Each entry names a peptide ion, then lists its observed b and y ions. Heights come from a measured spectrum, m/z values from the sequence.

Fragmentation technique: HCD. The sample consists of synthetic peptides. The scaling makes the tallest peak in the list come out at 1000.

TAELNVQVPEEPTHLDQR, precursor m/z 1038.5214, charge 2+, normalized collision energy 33
173.09|120 "b2"
175.12|30 "y1"
302.13|230 "b3"
303.18|480 "y2"
415.22|70 "b4"
418.20|40 "y3"
529.26|80 "b5"
531.29|40 "y4"
611.30|120 "y10 2+"
628.33|140 "b6"
668.35|50 "y5"
756.39|40 "b7"
855.46|30 "b8"
866.45|250 "y7"
995.49|90 "y8"
1124.53|30 "y9"
1221.59|1000 "y10"
1320.65|170 "y11"
1448.71|150 "y12"
1547.78|50 "y13"
1661.82|40 "y14"

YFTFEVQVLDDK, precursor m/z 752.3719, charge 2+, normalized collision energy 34
147.11|370 "y1"
262.14|910 "y2"
311.14|860 "b2"
377.17|570 "y3"
412.19|240 "b3"
490.25|1000 "y4"
589.32|730 "y5"
717.38|360 "y6"
816.45|720 "y7"
945.49|910 "y8"
1092.56|580 "y9"
1193.60|780 "y10"

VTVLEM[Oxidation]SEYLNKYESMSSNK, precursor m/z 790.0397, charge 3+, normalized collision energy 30
147.11|65 "y1"
201.12|500 "b2"
261.16|87 "y2"
300.19|65 "b3"
348.19|65 "y3"
435.22|152 "y4"
566.26|43 "y5"
594.27|43 "y10 2+"
650.81|43 "y11 2+"
653.29|196 "y6"
732.35|130 "y12 2+"
782.33|130 "y7"
796.87|65 "y13 2+"
840.38|283 "y14 2+"
913.90|326 "y15 2+"
945.40|283 "y8"
978.42|761 "y16 2+"
1034.96|1000 "y17 2+"
1073.49|65 "y9"
1084.50|500 "y18 2+"
1135.02|174 "y19 2+"
1300.62|65 "y11"
1463.68|65 "y12"

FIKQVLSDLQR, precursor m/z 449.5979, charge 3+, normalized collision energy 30
175.12|100 "y1"
261.16|50 "b2"
303.18|100 "y2"
389.25|30 "b3"
416.26|380 "y3"
517.31|200 "b4"
531.29|240 "y4"
543.82|60 "y9 2+"
616.38|280 "b5"
618.32|1000 "y5"
729.47|20 "b6"
731.40|130 "y6"
830.47|60 "y7"
958.53|40 "y8"

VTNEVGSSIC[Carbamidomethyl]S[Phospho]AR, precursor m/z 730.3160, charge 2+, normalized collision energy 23
175.12|50 "y1"
201.12|70 "b2"
246.16|30 "y2"
315.17|40 "b3"
413.15|70 "y3"
444.21|430 "b4"
543.28|300 "b5"
573.19|110 "y4"
600.30|40 "b6"
630.26|170 "y11 2+"
680.78|120 "y12 2+"
686.27|70 "y5"
687.33|40 "b7"
773.30|130 "y6"
860.33|140 "y7"
917.35|1000 "y8"
1016.42|360 "y9"
1145.47|50 "y10"
1259.51|90 "y11"

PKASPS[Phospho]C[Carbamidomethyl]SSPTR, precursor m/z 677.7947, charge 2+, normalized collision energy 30
175.12|130 "y1"
226.15|1000 "b2"
297.19|450 "b3"
373.22|200 "y3"
384.22|730 "b4"
460.25|80 "y4"
547.28|90 "y5"
707.31|200 "y6"
971.37|560 "y8"
982.37|80 "b9"
1058.40|290 "y9"
1129.43|590 "y10"

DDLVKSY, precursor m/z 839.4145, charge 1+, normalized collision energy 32
231.06|140 "b2"
269.11|30 "y2"
344.15|1000 "b3"
397.21|530 "y3"
443.21|180 "b4"
496.28|60 "y4"
571.31|20 "b5"
609.36|30 "y5"
658.34|180 "b6"

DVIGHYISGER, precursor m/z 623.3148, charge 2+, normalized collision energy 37
175.12|390 "y1"
215.10|400 "b2"
304.16|20 "y2"
328.19|30 "b3"
361.18|90 "y3"
385.21|20 "b4"
431.21|340 "y7 2+"
448.22|340 "y4"
459.73|190 "y8 2+"
516.27|90 "y9 2+"
522.27|100 "b5"
561.30|630 "y5"
565.80|20 "y10 2+"
685.33|40 "b6"
724.36|1000 "y6"
861.42|220 "y7"
918.44|680 "y8"
1031.53|200 "y9"

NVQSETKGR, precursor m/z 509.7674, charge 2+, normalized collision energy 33
175.12|420 "y1"
214.12|200 "b2"
231.15|100 "y4 2+"
232.14|120 "y2"
342.18|160 "b3"
360.24|50 "y3"
394.20|180 "b7 2+"
403.21|220 "y7 2+"
452.75|260 "y8 2+"
461.28|200 "y4"
590.33|170 "y5"
677.36|1000 "y6"
805.42|1000 "y7"

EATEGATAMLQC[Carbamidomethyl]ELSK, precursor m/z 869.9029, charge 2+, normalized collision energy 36
147.11|200 "y1"
201.09|600 "b2"
234.14|540 "y2"
302.13|240 "b3"
347.23|390 "y3"
476.27|320 "y4"
488.20|60 "b5"
559.24|90 "b6"
636.30|1000 "y5"
731.32|80 "b8"
764.36|520 "y6"
862.36|30 "b9"
877.44|820 "y7"
1008.49|680 "y8"
1079.52|550 "y9"
1180.57|480 "y10"
1251.61|140 "y11"
1308.63|370 "y12"
1437.67|70 "y13"

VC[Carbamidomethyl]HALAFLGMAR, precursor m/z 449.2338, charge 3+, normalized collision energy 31
175.12|80 "y1"
246.16|60 "y2"
260.11|20 "b2"
274.15|20 "y5 2+"
377.20|80 "y3"
397.17|60 "b3"
434.22|1000 "y4"
468.20|100 "b4"
547.30|310 "y5"
581.29|110 "b5"
652.32|250 "b6"
694.37|80 "y6"
765.41|40 "y7"
799.39|130 "b7"

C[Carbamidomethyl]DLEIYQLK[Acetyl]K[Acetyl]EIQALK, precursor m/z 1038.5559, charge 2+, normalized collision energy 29
147.11|170 "y1"
260.20|160 "y2"
276.06|610 "b2"
331.23|240 "y3"
389.15|650 "b3"
459.29|300 "y4"
518.19|1000 "b4"
572.38|210 "y5"
631.28|380 "b5"
701.42|280 "y6"
723.42|40 "y11 2+"
794.34|130 "b6"
871.52|390 "y7"
922.40|50 "b7"
1035.48|40 "b8"
1041.63|450 "y8"
1154.71|370 "y9"
1205.59|50 "b9"
1282.77|330 "y10"
1445.84|580 "y11"
1558.92|180 "y12"
1687.96|50 "y13"